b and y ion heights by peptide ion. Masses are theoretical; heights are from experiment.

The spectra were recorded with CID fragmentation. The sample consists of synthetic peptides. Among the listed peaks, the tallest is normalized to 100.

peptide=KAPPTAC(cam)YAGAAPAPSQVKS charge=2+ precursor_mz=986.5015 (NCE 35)
m/z=297.192 | y=1 | ion=b3
m/z=333.213 | y=1 | ion=y3
m/z=394.245 | y=1 | ion=b4
m/z=461.272 | y=1 | ion=y4
m/z=478.264 | y=1 | ion=y10++
m/z=495.293 | y=1 | ion=b5
m/z=509.245 | y=1 | ion=b10++
m/z=542.293 | y=1 | ion=y12++
m/z=548.304 | y=1 | ion=y5
m/z=566.330 | y=1 | ion=b6
m/z=580.282 | y=2 | ion=b12++
m/z=628.808 | y=1 | ion=b13++
m/z=645.357 | y=7 | ion=y6
m/z=664.327 | y=1 | ion=b14++
m/z=712.853 | y=1 | ion=b15++
m/z=716.394 | y=1 | ion=y7
m/z=726.360 | y=1 | ion=b7
m/z=739.359 | y=1 | ion=y15++
m/z=756.369 | y=1 | ion=b16++
m/z=813.446 | y=13 | ion=y8
m/z=838.409 | y=1 | ion=y17++
m/z=869.933 | y=4 | ion=b18++
m/z=884.484 | y=6 | ion=y9
m/z=886.935 | y=100 | ion=y18++
m/z=889.424 | y=5 | ion=b8
m/z=922.454 | y=7 | ion=y19++
m/z=933.980 | y=4 | ion=b19++
m/z=955.521 | y=2 | ion=y10
m/z=960.461 | y=8 | ion=b9
m/z=1012.542 | y=3 | ion=y11
m/z=1017.482 | y=1 | ion=b10
m/z=1083.579 | y=2 | ion=y12
m/z=1088.519 | y=4 | ion=b11
m/z=1159.556 | y=12 | ion=b12
m/z=1246.643 | y=2 | ion=y13
m/z=1256.609 | y=1 | ion=b13
m/z=1327.646 | y=8 | ion=b14
m/z=1406.673 | y=2 | ion=y14
m/z=1424.699 | y=1 | ion=b15
m/z=1477.710 | y=1 | ion=y15
m/z=1511.731 | y=1 | ion=b16
m/z=1578.758 | y=1 | ion=y16
m/z=1639.790 | y=1 | ion=b17
m/z=1675.811 | y=1 | ion=y17
m/z=1738.858 | y=1 | ion=b18
m/z=1772.864 | y=1 | ion=y18
m/z=1843.901 | y=1 | ion=y19

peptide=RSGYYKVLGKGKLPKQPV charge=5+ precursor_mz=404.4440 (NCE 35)
m/z=118.086 | y=1 | ion=y1
m/z=122.574 | y=1 | ion=b2++
m/z=151.085 | y=1 | ion=b3++
m/z=215.139 | y=16 | ion=y2
m/z=232.616 | y=1 | ion=b4++
m/z=236.150 | y=1 | ion=y4++
m/z=244.140 | y=2 | ion=b2
m/z=270.513 | y=1 | ion=y7+++
m/z=284.676 | y=17 | ion=y5++
m/z=289.520 | y=1 | ion=y8+++
m/z=301.162 | y=15 | ion=b3
m/z=314.148 | y=1 | ion=b5++
m/z=323.184 | y=1 | ion=b8+++
m/z=332.218 | y=2 | ion=y9+++
m/z=341.218 | y=4 | ion=y6++
m/z=342.191 | y=2 | ion=b9+++
m/z=343.198 | y=3 | ion=y3
m/z=351.226 | y=2 | ion=y10+++
m/z=378.195 | y=28 | ion=b6++
m/z=384.889 | y=12 | ion=b10+++
m/z=388.920 | y=4 | ion=y11+++
m/z=421.943 | y=4 | ion=y12+++
m/z=427.730 | y=13 | ion=b7++
m/z=433.777 | y=10 | ion=y8++
m/z=446.594 | y=19 | ion=b12+++
m/z=464.225 | y=34 | ion=b4
m/z=464.641 | y=34 | ion=y13+++
m/z=484.272 | y=40 | ion=b8++
m/z=484.289 | y=40 | ion=b13+++
m/z=512.782 | y=7 | ion=b9++
m/z=516.640 | y=6 | ion=b14+++
m/z=526.335 | y=6 | ion=y10++
m/z=559.338 | y=100 | ion=b15+++
m/z=568.345 | y=12 | ion=y5
m/z=573.350 | y=1 | ion=y15+++
m/z=576.830 | y=9 | ion=b10++
m/z=582.877 | y=4 | ion=y11++
m/z=592.357 | y=2 | ion=y16+++
m/z=602.025 | y=26 | ion=b16+++
m/z=605.341 | y=1 | ion=b11++
m/z=621.368 | y=1 | ion=y17+++
m/z=627.289 | y=12 | ion=b5
m/z=632.411 | y=5 | ion=y12++
m/z=634.375 | y=2 | ion=b17+++
m/z=669.388 | y=3 | ion=b12++
m/z=681.429 | y=1 | ion=y6
m/z=696.458 | y=2 | ion=y13++
m/z=725.930 | y=2 | ion=b13++
m/z=755.383 | y=4 | ion=b6
m/z=809.524 | y=1 | ion=y7
m/z=838.504 | y=1 | ion=b15++
m/z=854.452 | y=1 | ion=b7
m/z=866.546 | y=1 | ion=y8
m/z=951.060 | y=1 | ion=b17++
m/z=967.536 | y=1 | ion=b8
m/z=1024.557 | y=1 | ion=b9

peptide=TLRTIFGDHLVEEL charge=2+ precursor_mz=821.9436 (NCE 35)
m/z=261.145 | y=1 | ion=y2
m/z=371.240 | y=1 | ion=b3
m/z=390.187 | y=2 | ion=y3
m/z=395.235 | y=3 | ion=b7++
m/z=456.227 | y=1 | ion=y8++
m/z=472.288 | y=2 | ion=b4
m/z=489.255 | y=2 | ion=y4
m/z=521.277 | y=8 | ion=b9++
m/z=577.819 | y=15 | ion=b10++
m/z=585.372 | y=2 | ion=b5
m/z=586.303 | y=1 | ion=y10++
m/z=602.340 | y=3 | ion=y5
m/z=627.354 | y=16 | ion=b11++
m/z=636.827 | y=1 | ion=y11++
m/z=714.878 | y=4 | ion=y12++
m/z=732.440 | y=10 | ion=b6
m/z=739.398 | y=5 | ion=y6
m/z=756.396 | y=100 | ion=b13++
m/z=771.420 | y=4 | ion=y13++
m/z=789.462 | y=20 | ion=b7
m/z=854.425 | y=1 | ion=y7
m/z=904.489 | y=7 | ion=b8
m/z=911.447 | y=3 | ion=y8
m/z=1041.548 | y=3 | ion=b9
m/z=1058.515 | y=1 | ion=y9
m/z=1154.632 | y=5 | ion=b10
m/z=1171.599 | y=1 | ion=y10
m/z=1253.700 | y=4 | ion=b11
m/z=1272.647 | y=1 | ion=y11
m/z=1382.743 | y=4 | ion=b12
m/z=1428.748 | y=1 | ion=y12

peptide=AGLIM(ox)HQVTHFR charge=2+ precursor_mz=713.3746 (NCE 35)
m/z=242.150 | y=10 | ion=b3
m/z=320.168 | y=1 | ion=b6++
m/z=322.187 | y=25 | ion=y2
m/z=355.234 | y=12 | ion=b4
m/z=384.197 | y=1 | ion=b7++
m/z=459.246 | y=35 | ion=y3
m/z=462.744 | y=14 | ion=y7++
m/z=484.255 | y=8 | ion=b9++
m/z=502.269 | y=6 | ion=b5
m/z=536.261 | y=38 | ion=y8++
m/z=560.294 | y=100 | ion=y4
m/z=592.803 | y=46 | ion=y9++
m/z=639.328 | y=25 | ion=b6
m/z=649.345 | y=31 | ion=y10++
m/z=659.362 | y=65 | ion=y5
m/z=677.856 | y=24 | ion=y11++
m/z=767.387 | y=28 | ion=b7
m/z=787.421 | y=78 | ion=y6
m/z=866.455 | y=40 | ion=b8
m/z=924.480 | y=99 | ion=y7
m/z=967.503 | y=16 | ion=b9
m/z=1071.515 | y=46 | ion=y8
m/z=1104.562 | y=18 | ion=b10
m/z=1184.599 | y=5 | ion=y9
m/z=1251.630 | y=19 | ion=b11
m/z=1297.683 | y=1 | ion=y10

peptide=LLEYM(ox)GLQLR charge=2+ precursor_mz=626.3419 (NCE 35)
m/z=175.119 | y=1 | ion=y1
m/z=227.175 | y=29 | ion=b2
m/z=288.203 | y=37 | ion=y2
m/z=356.218 | y=20 | ion=b3
m/z=367.205 | y=7 | ion=y6++
m/z=416.262 | y=67 | ion=y3
m/z=448.737 | y=8 | ion=y7++
m/z=513.258 | y=35 | ion=y8++
m/z=519.281 | y=13 | ion=b4
m/z=529.346 | y=8 | ion=y4
m/z=569.800 | y=20 | ion=y9++
m/z=586.367 | y=87 | ion=y5
m/z=666.317 | y=24 | ion=b5
m/z=723.338 | y=8 | ion=b6
m/z=733.403 | y=51 | ion=y6
m/z=836.422 | y=29 | ion=b7
m/z=896.466 | y=95 | ion=y7
m/z=964.481 | y=27 | ion=b8
m/z=1025.508 | y=100 | ion=y8
m/z=1077.565 | y=20 | ion=b9
m/z=1138.593 | y=2 | ion=y9

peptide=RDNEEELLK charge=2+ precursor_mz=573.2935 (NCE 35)
m/z=258.114 | y=1 | ion=b4++
m/z=260.197 | y=18 | ion=y2
m/z=272.135 | y=6 | ion=b2
m/z=316.187 | y=1 | ion=y5++
m/z=322.635 | y=1 | ion=b5++
m/z=373.281 | y=19 | ion=y3
m/z=386.178 | y=2 | ion=b3
m/z=387.157 | y=4 | ion=b6++
m/z=500.241 | y=1 | ion=b8++
m/z=502.324 | y=18 | ion=y4
m/z=515.221 | y=15 | ion=b4
m/z=631.366 | y=11 | ion=y5
m/z=644.263 | y=28 | ion=b5
m/z=760.409 | y=1 | ion=y6
m/z=773.306 | y=82 | ion=b6
m/z=874.452 | y=9 | ion=y7
m/z=886.390 | y=100 | ion=b7
m/z=989.479 | y=3 | ion=y8
m/z=999.474 | y=98 | ion=b8

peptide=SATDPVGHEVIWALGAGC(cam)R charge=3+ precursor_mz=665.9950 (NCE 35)
m/z=232.108 | y=1 | ion=y4++
m/z=260.124 | y=1 | ion=b3
m/z=317.160 | y=1 | ion=y6++
m/z=335.150 | y=5 | ion=y2
m/z=375.151 | y=1 | ion=b4
m/z=383.180 | y=2 | ion=b8++
m/z=392.171 | y=34 | ion=y3
m/z=445.719 | y=5 | ion=y8++
m/z=463.208 | y=20 | ion=y4
m/z=472.204 | y=2 | ion=b5
m/z=497.235 | y=3 | ion=b10++
m/z=502.261 | y=3 | ion=y9++
m/z=520.230 | y=84 | ion=y5
m/z=571.272 | y=2 | ion=b6
m/z=616.316 | y=4 | ion=y11++
m/z=633.314 | y=33 | ion=y6
m/z=646.817 | y=12 | ion=b12++
m/z=682.336 | y=35 | ion=b13++
m/z=704.351 | y=9 | ion=y7
m/z=713.356 | y=2 | ion=y13++
m/z=738.878 | y=100 | ion=b14++
m/z=762.891 | y=2 | ion=y14++
m/z=765.353 | y=2 | ion=b8
m/z=767.388 | y=25 | ion=b15++
m/z=802.907 | y=68 | ion=b16++
m/z=811.417 | y=4 | ion=y15++
m/z=831.418 | y=15 | ion=b17++
m/z=890.430 | y=7 | ion=y8
m/z=894.395 | y=1 | ion=b9
m/z=911.433 | y=8 | ion=b18++
m/z=919.454 | y=3 | ion=y17++
m/z=993.464 | y=3 | ion=b10
m/z=1003.514 | y=5 | ion=y9
m/z=1102.583 | y=1 | ion=y10
m/z=1106.548 | y=6 | ion=b11
m/z=1231.625 | y=1 | ion=y11
m/z=1292.627 | y=1 | ion=b12
m/z=1363.664 | y=2 | ion=b13

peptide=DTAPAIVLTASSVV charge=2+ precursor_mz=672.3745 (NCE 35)
m/z=217.082 | y=2 | ion=b2
m/z=217.155 | y=2 | ion=y2
m/z=288.119 | y=3 | ion=b3
m/z=304.187 | y=2 | ion=y3
m/z=385.172 | y=3 | ion=b4
m/z=391.219 | y=4 | ion=y4
m/z=456.209 | y=5 | ion=b5
m/z=462.256 | y=6 | ion=y5
m/z=563.304 | y=28 | ion=y6
m/z=569.293 | y=84 | ion=b6
m/z=676.388 | y=2 | ion=y7
m/z=775.456 | y=100 | ion=y8
m/z=781.445 | y=31 | ion=b8
m/z=882.493 | y=9 | ion=b9
m/z=888.540 | y=5 | ion=y9
m/z=953.530 | y=7 | ion=b10
m/z=959.577 | y=1 | ion=y10
m/z=1040.562 | y=5 | ion=b11
m/z=1056.630 | y=9 | ion=y11
m/z=1127.594 | y=5 | ion=b12
m/z=1127.667 | y=5 | ion=y12
m/z=1226.663 | y=7 | ion=b13
m/z=1228.715 | y=1 | ion=y13

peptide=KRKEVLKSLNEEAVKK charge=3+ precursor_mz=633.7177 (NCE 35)
m/z=223.160 | y=1 | ion=y4++
m/z=271.674 | y=1 | ion=b4++
m/z=275.208 | y=3 | ion=y2
m/z=285.203 | y=1 | ion=b2
m/z=321.208 | y=1 | ion=b5++
m/z=352.203 | y=1 | ion=y6++
m/z=374.276 | y=2 | ion=y3
m/z=377.750 | y=4 | ion=b6++
m/z=409.224 | y=1 | ion=y7++
m/z=413.298 | y=3 | ion=b3
m/z=441.798 | y=27 | ion=b7++
m/z=445.313 | y=5 | ion=y4
m/z=465.766 | y=2 | ion=y8++
m/z=485.314 | y=5 | ion=b8++
m/z=509.282 | y=7 | ion=y9++
m/z=541.856 | y=27 | ion=b9++
m/z=542.341 | y=27 | ion=b4
m/z=573.330 | y=5 | ion=y10++
m/z=574.356 | y=7 | ion=y5
m/z=598.877 | y=11 | ion=b10++
m/z=641.409 | y=6 | ion=b5
m/z=663.399 | y=10 | ion=b11++
m/z=679.406 | y=5 | ion=y12++
m/z=703.398 | y=6 | ion=y6
m/z=727.920 | y=10 | ion=b12++
m/z=754.493 | y=24 | ion=b6
m/z=763.438 | y=22 | ion=b13++
m/z=807.975 | y=6 | ion=y14++
m/z=812.973 | y=100 | ion=b14++
m/z=817.441 | y=13 | ion=y7
m/z=877.020 | y=66 | ion=b15++
m/z=882.588 | y=9 | ion=b7
m/z=886.025 | y=14 | ion=y15++
m/z=930.525 | y=7 | ion=y8
m/z=969.620 | y=1 | ion=b8
m/z=1017.557 | y=19 | ion=y9
m/z=1082.704 | y=1 | ion=b9
m/z=1145.652 | y=2 | ion=y10
m/z=1196.747 | y=1 | ion=b10
m/z=1258.737 | y=1 | ion=y11
m/z=1325.790 | y=1 | ion=b11
m/z=1454.833 | y=1 | ion=b12
m/z=1525.870 | y=1 | ion=b13

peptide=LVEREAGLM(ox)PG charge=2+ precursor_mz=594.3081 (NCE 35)
m/z=173.092 | y=14 | ion=y2
m/z=213.160 | y=1 | ion=b2
m/z=314.177 | y=1 | ion=b5++
m/z=320.127 | y=18 | ion=y3
m/z=342.202 | y=1 | ion=b3
m/z=378.206 | y=1 | ion=b7++
m/z=423.711 | y=1 | ion=y8++
m/z=433.212 | y=1 | ion=y4
m/z=434.748 | y=1 | ion=b8++
m/z=488.232 | y=1 | ion=y9++
m/z=490.233 | y=4 | ion=y5
m/z=498.303 | y=1 | ion=b4
m/z=508.266 | y=29 | ion=b9++
m/z=537.766 | y=1 | ion=y10++
m/z=556.792 | y=2 | ion=b10++
m/z=561.270 | y=1 | ion=y6
m/z=627.346 | y=1 | ion=b5
m/z=690.313 | y=1 | ion=y7
m/z=698.383 | y=9 | ion=b6
m/z=755.405 | y=3 | ion=b7
m/z=846.414 | y=1 | ion=y8
m/z=868.489 | y=31 | ion=b8
m/z=975.456 | y=2 | ion=y9
m/z=1015.524 | y=100 | ion=b9
m/z=1074.525 | y=1 | ion=y10

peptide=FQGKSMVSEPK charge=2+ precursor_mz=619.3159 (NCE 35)
m/z=244.166 | y=29 | ion=y2
m/z=276.134 | y=24 | ion=b2
m/z=280.158 | y=1 | ion=y5++
m/z=333.156 | y=6 | ion=b3
m/z=340.165 | y=1 | ion=b6++
m/z=345.678 | y=1 | ion=y6++
m/z=373.208 | y=2 | ion=y3
m/z=389.194 | y=1 | ion=y7++
m/z=433.215 | y=12 | ion=b8++
m/z=453.242 | y=1 | ion=y8++
m/z=460.240 | y=9 | ion=y4
m/z=461.251 | y=7 | ion=b4
m/z=481.752 | y=11 | ion=y9++
m/z=497.737 | y=6 | ion=b9++
m/z=545.782 | y=20 | ion=y10++
m/z=546.263 | y=4 | ion=b10++
m/z=548.283 | y=9 | ion=b5
m/z=559.309 | y=8 | ion=y5
m/z=679.323 | y=4 | ion=b6
m/z=690.349 | y=12 | ion=y6
m/z=777.381 | y=44 | ion=y7
m/z=778.392 | y=18 | ion=b7
m/z=865.424 | y=6 | ion=b8
m/z=905.476 | y=13 | ion=y8
m/z=962.498 | y=100 | ion=y9
m/z=994.466 | y=38 | ion=b9
m/z=1090.556 | y=26 | ion=y10
m/z=1091.519 | y=20 | ion=b10

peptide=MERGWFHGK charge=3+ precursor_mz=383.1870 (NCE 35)
m/z=147.113 | y=10 | ion=y1
m/z=171.100 | y=3 | ion=y3++
m/z=204.134 | y=5 | ion=y2
m/z=209.099 | y=1 | ion=b3++
m/z=244.634 | y=4 | ion=y4++
m/z=261.090 | y=3 | ion=b2
m/z=330.650 | y=7 | ion=b5++
m/z=341.193 | y=10 | ion=y3
m/z=366.185 | y=6 | ion=y6++
m/z=404.184 | y=2 | ion=b6++
m/z=417.191 | y=1 | ion=b3
m/z=444.235 | y=19 | ion=y7++
m/z=472.713 | y=7 | ion=b7++
m/z=474.213 | y=2 | ion=b4
m/z=488.262 | y=10 | ion=y4
m/z=501.224 | y=25 | ion=b8++
m/z=508.757 | y=100 | ion=y8++
m/z=660.292 | y=2 | ion=b5
m/z=674.341 | y=1 | ion=y5
m/z=731.362 | y=1 | ion=y6
m/z=807.361 | y=2 | ion=b6
m/z=887.464 | y=1 | ion=y7

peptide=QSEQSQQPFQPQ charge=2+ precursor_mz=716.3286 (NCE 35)
m/z=216.098 | y=1 | ion=b2
m/z=244.129 | y=32 | ion=y2
m/z=345.140 | y=1 | ion=b3
m/z=372.188 | y=6 | ion=y3
m/z=473.199 | y=4 | ion=b4
m/z=519.256 | y=1 | ion=y4
m/z=560.231 | y=2 | ion=b5
m/z=616.309 | y=100 | ion=y5
m/z=688.290 | y=24 | ion=b6
m/z=744.367 | y=28 | ion=y6
m/z=816.348 | y=72 | ion=b7
m/z=872.426 | y=3 | ion=y7
m/z=913.401 | y=1 | ion=b8
m/z=959.458 | y=7 | ion=y8
m/z=1060.469 | y=11 | ion=b9
m/z=1087.517 | y=2 | ion=y9
m/z=1188.528 | y=59 | ion=b10
m/z=1216.559 | y=1 | ion=y10
m/z=1285.581 | y=1 | ion=b11
m/z=1303.591 | y=1 | ion=y11

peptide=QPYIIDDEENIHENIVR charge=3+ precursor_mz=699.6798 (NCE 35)
m/z=226.119 | y=1 | ion=b2
m/z=251.161 | y=1 | ion=y4++
m/z=274.187 | y=1 | ion=y2
m/z=384.212 | y=4 | ion=y6++
m/z=387.271 | y=1 | ion=y3
m/z=389.182 | y=1 | ion=b3
m/z=440.754 | y=2 | ion=y7++
m/z=497.775 | y=5 | ion=y8++
m/z=501.314 | y=3 | ion=y4
m/z=502.266 | y=1 | ion=b4
m/z=562.296 | y=6 | ion=y9++
m/z=615.350 | y=1 | ion=b5
m/z=626.818 | y=13 | ion=y10++
m/z=630.357 | y=5 | ion=y5
m/z=684.331 | y=8 | ion=y11++
m/z=730.377 | y=1 | ion=b6
m/z=734.341 | y=1 | ion=b12++
m/z=741.845 | y=77 | ion=y12++
m/z=767.416 | y=9 | ion=y6
m/z=798.387 | y=100 | ion=y13++
m/z=798.862 | y=100 | ion=b13++
m/z=845.404 | y=1 | ion=b7
m/z=854.929 | y=5 | ion=y14++
m/z=855.884 | y=5 | ion=b14++
m/z=880.500 | y=1 | ion=y7
m/z=912.426 | y=1 | ion=b15++
m/z=936.460 | y=30 | ion=y15++
m/z=961.960 | y=1 | ion=b16++
m/z=974.447 | y=1 | ion=b8
m/z=994.543 | y=1 | ion=y8
m/z=1103.489 | y=1 | ion=b9
m/z=1123.585 | y=1 | ion=y9
m/z=1217.532 | y=1 | ion=b10
m/z=1252.628 | y=1 | ion=y10
m/z=1482.682 | y=1 | ion=y12
m/z=1595.766 | y=1 | ion=y13
m/z=1596.718 | y=1 | ion=b13